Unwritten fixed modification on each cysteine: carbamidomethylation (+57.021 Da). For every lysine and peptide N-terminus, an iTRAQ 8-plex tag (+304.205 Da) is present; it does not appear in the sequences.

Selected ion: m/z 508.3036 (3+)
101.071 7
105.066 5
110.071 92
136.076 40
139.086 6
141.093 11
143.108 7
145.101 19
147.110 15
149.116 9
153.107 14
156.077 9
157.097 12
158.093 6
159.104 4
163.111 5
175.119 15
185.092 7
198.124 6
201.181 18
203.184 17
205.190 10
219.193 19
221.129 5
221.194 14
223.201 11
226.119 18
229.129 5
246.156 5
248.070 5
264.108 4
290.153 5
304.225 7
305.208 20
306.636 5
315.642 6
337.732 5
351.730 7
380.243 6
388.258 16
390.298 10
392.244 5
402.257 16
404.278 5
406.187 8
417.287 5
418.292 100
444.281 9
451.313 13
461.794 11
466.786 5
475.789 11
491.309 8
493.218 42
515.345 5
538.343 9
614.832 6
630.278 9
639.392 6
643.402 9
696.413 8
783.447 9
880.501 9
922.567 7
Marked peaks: 451.313 (y1); 538.343 (y2); 639.392 (y3); 696.413 (y4); 783.447 (y5); 880.501 (y6); 418.292 (b1); 515.345 (b2); 643.402 (b3); 390.298 (a1); 101.071 (imm Q); 305.208 (whole tag)
Possible sequences:
1. LPQPSGTSK, probability 0.99
Modifications: only the fixed ones; Molecular formula: C53[13C]14H115N17[15N]2O20; Calculated monoisotopic mass: 1521.8976 Da; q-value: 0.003; Observed mass: 1521.889 Da

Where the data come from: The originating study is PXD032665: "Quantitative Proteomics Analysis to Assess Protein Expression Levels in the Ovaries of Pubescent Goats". The sample was taken from Capra hircus. Conditions of this sample: strain: Anhui white goat; material: ovary; itraq mix: prepubertal and pubertal ovaries. The protease used was trypsin. MS/MS acquired on Q Exactive HF.